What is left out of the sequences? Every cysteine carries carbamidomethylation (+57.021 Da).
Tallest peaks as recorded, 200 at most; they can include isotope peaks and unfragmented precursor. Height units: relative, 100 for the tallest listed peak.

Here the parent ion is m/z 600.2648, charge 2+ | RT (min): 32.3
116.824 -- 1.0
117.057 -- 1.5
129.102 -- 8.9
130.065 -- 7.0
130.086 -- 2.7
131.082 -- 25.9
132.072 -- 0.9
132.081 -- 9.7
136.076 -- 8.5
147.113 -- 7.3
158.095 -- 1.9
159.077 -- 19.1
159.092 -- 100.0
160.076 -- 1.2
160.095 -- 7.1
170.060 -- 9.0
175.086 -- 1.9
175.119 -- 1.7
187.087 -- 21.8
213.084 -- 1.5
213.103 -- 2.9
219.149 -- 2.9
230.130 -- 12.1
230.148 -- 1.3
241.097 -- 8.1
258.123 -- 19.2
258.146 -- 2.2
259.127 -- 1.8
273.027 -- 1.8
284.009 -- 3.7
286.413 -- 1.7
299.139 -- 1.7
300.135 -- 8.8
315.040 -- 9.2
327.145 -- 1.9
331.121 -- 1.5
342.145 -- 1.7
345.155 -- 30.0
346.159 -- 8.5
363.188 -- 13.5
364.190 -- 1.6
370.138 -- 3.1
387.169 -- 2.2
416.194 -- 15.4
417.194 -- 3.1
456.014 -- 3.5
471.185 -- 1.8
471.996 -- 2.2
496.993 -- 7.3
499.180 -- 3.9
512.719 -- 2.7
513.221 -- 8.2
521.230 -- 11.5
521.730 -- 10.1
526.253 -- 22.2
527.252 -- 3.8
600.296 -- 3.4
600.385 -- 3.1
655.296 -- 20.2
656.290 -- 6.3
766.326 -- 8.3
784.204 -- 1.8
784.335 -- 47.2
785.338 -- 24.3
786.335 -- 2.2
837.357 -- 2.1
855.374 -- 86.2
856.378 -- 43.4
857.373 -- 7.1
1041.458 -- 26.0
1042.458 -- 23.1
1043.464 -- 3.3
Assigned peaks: y1 +K at 147.113, y3 +SE at 363.188, y4 +Y at 526.253, y5 +E at 655.296, y6 +E at 784.335, y7 +A at 855.374, y8 +W at 1041.458, y8^2 at 521.230, b2 +SA at 159.077, b3 +W at 345.155, b4 +A at 416.194, y1-18 at 129.102, y1-17 at 130.086, y2-18 at 258.146, y6-18 at 766.326, y8-17^2 at 512.719, b3-18 at 327.145, a2 at 131.082, internal AW-28 at 230.130, internal AW at 258.123, internal WAE at 387.169, imm(Y) at 136.076, imm(W) at 159.092, imm(W) iso1 at 160.095, internal AW iso1 at 259.127, b3 iso1 at 346.159, y3 iso1 at 364.190, b4 iso1 at 417.194, y8^2 iso1 at 521.730, y4 iso1 at 527.252, y6 iso1 at 785.338, y6 iso2 at 786.335, y7 iso1 at 856.378, y8 iso1 at 1042.458, y8 iso2 at 1043.464
Putative IDs:
- SAWAEEYSEK (0.99)
PTMs: none
Cleavages seen: 7 of 9
From protein: Protein FAM117B (FAM117B, Q6P1L5)
Protein positions: 254-263
Observed mass: 1198.515 Da

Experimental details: Organism(s): Homo sapiens. MS2 fragmentation method: HCD.